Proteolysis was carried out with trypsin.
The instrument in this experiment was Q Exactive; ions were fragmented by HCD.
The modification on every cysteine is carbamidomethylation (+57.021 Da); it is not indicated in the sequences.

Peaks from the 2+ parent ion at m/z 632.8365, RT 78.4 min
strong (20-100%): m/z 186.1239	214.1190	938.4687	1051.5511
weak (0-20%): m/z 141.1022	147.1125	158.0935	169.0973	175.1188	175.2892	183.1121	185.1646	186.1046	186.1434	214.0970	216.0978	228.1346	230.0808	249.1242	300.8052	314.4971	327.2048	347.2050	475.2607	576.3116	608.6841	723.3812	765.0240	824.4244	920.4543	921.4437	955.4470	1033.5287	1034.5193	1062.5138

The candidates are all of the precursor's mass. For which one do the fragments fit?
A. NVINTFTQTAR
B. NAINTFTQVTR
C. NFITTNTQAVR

A, which is NVINTFTQTAR.

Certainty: high
Fragment matches: y1-NH3 at 158.0935 | y1 at 175.1188 | a2 at 186.1239 | b2 at 214.1190 | int(NT) at 216.0978 | int(IN) at 228.1346 | int(TF) at 249.1242 | b3 at 327.2048 | y3 at 347.2050 | y4 at 475.2607 | y5 at 576.3116 | y6 at 723.3812 | y7 at 824.4244 | y8-H2O at 920.4543 | y8-NH3 at 921.4437 | y8 at 938.4687 | y9-H2O at 1033.5287 | y9-NH3 at 1034.5193 | y9 at 1051.5511